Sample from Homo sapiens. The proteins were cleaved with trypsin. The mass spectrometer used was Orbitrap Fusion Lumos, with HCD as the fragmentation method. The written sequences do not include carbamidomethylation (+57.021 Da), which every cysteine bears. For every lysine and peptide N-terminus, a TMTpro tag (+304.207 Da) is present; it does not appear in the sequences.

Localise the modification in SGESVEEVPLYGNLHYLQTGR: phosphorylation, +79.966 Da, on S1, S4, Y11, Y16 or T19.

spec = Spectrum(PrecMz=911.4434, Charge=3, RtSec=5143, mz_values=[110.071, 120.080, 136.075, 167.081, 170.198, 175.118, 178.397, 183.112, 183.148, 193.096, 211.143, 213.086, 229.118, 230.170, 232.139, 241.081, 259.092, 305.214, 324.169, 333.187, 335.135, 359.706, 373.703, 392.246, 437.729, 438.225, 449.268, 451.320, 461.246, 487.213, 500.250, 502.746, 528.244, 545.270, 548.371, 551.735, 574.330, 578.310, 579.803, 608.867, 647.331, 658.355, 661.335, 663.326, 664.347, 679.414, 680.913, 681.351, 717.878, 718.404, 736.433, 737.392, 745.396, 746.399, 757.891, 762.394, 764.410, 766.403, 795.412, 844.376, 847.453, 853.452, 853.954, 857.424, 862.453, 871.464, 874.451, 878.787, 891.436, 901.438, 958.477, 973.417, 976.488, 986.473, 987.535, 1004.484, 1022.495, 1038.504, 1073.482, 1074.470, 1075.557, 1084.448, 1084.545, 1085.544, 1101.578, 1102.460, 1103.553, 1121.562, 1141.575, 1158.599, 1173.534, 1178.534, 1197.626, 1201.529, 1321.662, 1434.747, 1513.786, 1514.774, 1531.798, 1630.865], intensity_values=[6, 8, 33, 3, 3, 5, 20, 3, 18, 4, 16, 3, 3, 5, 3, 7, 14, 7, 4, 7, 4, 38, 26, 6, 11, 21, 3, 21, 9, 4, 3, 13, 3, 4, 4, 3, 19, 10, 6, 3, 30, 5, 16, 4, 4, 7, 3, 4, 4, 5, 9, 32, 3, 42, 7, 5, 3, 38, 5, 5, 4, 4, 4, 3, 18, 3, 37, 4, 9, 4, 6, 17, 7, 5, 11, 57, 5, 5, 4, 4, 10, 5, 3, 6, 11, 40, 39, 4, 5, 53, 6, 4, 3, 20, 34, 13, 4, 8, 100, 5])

Position of the modification: S4. Written out: SGES[+79.9663]VEEVPLYGNLHYLQTGR. b1 at 392.246, b2 at 449.268 and b3 at 578.310 can be matched with the modification on S4, but not with it on S1. The evidence from y13++ at 766.403, b7 at 1102.460 and y13 at 1531.798 fits S4 and not Y11. The ions b7 at 1102.460, y10 at 1158.599 and y13 at 1531.798 fit S4 and not Y16.

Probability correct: 99%
Explained peaks: y1 +R at 175.12 | y2 +G at 232.14 | y3 +T at 333.19 | y4 +Q at 461.25 | y5 +L at 574.33 | y6 +Y at 737.39 | y7 +H at 874.45 | y7++ at 437.73 | y8 +L at 987.54 | y9 +N at 1101.58 | y10 +G at 1158.60 | y10++ at 579.80 | y11 +Y at 1321.66 | y11++ at 661.34 | y12 +L at 1434.75 | y12++ at 717.88 | y13 +P at 1531.80 | y13++ at 766.40 | y14 +V at 1630.87 | b1 +S at 392.25 | b2 +G at 449.27 | b3 +E at 578.31 | b5 +S[+79.9663]V at 844.38 | b6 +E at 973.42 | b7 +E at 1102.46 | b8 +V at 1201.53 | y7-NH3 at 857.42 | y9-NH3 at 1084.55 | y10-NH3 at 1141.58 | y13-H2O at 1513.79 | y13-NH3 at 1514.77 | y13-NH3++ at 757.89 | b4-H3PO4 at 647.33 | b5-H3PO4 at 746.40 | b7-H3PO4 at 1004.48 | b7-H2O at 1084.45 | b8-H3PO4 at 1103.55 | a7 at 1074.47 | a8 at 1173.53 | p-H3PO4+++ at 878.79 | internal PL-CO at 183.15 | internal PL at 211.14 | internal VE at 229.12 | internal EE-H2O at 241.08 | internal EE at 259.09 | internal YGN at 335.14 | internal PLYGN at 545.27 | internal PLYGNL at 658.36 | imm(H) at 110.07 | imm(Y) at 136.08 | cleaved tag at 305.21